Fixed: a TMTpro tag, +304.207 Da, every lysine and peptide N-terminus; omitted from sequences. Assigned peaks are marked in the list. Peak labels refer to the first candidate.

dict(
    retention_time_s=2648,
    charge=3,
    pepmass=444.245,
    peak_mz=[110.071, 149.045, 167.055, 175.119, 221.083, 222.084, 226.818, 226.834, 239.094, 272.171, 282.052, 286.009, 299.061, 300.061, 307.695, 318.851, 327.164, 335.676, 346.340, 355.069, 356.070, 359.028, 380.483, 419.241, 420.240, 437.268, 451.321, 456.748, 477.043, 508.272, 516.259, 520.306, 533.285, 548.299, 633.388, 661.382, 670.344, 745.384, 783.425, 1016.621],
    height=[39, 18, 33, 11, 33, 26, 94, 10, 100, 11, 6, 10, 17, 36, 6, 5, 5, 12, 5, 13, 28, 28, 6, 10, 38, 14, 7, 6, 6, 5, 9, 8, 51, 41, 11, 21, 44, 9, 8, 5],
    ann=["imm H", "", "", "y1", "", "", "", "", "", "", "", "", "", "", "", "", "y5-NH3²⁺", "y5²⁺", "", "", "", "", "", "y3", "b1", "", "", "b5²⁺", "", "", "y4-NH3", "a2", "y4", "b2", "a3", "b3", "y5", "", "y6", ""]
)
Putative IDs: {"DQIHNMIR": "very high"}
Formula: C50[13C]7H96N16[15N]2O16S | Monoisotopic mass: 1329.7148 Da | Matched intensity: 37% | Cleavages seen: 6 of 7 | Protein match: protein-glutamate O-methyltransferase (cheR, Q6MHS2) | Location: 205-212 | Neutral mass: 1329.713 Da | Stretches of unproven order: M6-I7

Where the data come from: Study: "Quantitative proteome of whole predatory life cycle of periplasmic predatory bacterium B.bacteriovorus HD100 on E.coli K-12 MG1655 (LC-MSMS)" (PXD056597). Sample organism: Bdellovibrio bacteriovorus HD100. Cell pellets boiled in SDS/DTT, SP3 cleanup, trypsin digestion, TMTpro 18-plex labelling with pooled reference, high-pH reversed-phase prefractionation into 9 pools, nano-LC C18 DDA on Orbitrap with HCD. Sample details: strain: HD100 and K-12 MG1655; material: cell pellet; genotype: wild type; medium: Ca/HEPES buffer. The digestion used trypsin. Run on Orbitrap Fusion Lumos.